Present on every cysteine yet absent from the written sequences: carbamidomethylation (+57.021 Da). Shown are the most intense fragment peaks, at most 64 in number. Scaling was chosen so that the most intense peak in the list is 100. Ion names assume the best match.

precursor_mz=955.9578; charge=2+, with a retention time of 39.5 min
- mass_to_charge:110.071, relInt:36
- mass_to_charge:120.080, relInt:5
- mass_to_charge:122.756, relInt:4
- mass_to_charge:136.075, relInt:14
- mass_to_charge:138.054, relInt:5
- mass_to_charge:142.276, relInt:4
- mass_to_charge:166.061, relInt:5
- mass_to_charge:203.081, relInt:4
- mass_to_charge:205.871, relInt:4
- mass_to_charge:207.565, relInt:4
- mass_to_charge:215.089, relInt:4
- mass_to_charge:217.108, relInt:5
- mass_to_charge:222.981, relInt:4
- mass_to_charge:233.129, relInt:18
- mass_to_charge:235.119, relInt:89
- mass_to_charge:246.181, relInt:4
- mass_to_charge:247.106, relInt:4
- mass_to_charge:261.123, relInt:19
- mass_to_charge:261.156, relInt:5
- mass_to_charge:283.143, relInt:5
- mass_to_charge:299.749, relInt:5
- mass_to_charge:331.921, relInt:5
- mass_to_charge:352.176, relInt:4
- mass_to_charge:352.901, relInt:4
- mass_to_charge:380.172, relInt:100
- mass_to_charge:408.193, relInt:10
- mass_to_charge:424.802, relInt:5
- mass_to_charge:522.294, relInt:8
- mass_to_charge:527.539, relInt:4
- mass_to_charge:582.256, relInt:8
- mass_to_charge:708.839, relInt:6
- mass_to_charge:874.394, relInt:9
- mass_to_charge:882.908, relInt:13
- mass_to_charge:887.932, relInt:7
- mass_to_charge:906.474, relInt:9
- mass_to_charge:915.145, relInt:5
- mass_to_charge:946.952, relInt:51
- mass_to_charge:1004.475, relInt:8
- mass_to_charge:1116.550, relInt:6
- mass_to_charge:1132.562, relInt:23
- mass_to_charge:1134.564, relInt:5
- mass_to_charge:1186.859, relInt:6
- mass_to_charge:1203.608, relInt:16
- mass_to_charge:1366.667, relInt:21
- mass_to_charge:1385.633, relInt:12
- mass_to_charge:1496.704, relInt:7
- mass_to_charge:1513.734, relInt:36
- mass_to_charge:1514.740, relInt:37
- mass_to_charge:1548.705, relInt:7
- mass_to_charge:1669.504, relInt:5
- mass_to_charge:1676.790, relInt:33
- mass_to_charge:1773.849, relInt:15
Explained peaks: y(2) at 261.156 | y(9) at 1132.562 | y(10) at 1203.608 | y(11) at 1366.667 | y(12) at 1513.734 | y(13) at 1676.790 | y(14) at 1773.849 | b(2) at 235.119 | b(11)²⁺ at 708.839 | b(14)²⁺ at 882.908 | y(12)-NH3 at 1496.704 | b(2)-H2O at 217.108 | b(3)-H2O at 380.172 | b(14)-NH3²⁺ at 874.394 | precursor-H2O²⁺ at 946.952 | internal-PY-CO at 233.129 | internal-PY at 261.123 | internal-PYF at 408.193 | H immonium at 110.071 | F immonium at 120.080 | Y immonium at 136.075 | y(12)+i at 1514.740
Peptide candidates:
1. HPYFYAPELLYYANK, carrying a sodium ion in place of a proton (+21.982 Da) at an undetermined site [90%]
From protein: Albumin (ALB, P02769); Location: 169-183; Species: Bos taurus; Neutral mass: 1909.901 Da

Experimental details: Organism of origin: Homo sapiens. The sample: strain: TC-71; material: extracellular vesicles from cell culture medium; health: Ewing sarcoma; medium: IMDM with 10% vesicle-depleted fetal bovine serum; time: 24 h conditioning; extract: RIPA lysate, tryptic digest. The digestion used trypsin. The mass spectrometer used for acquisition was Q Exactive.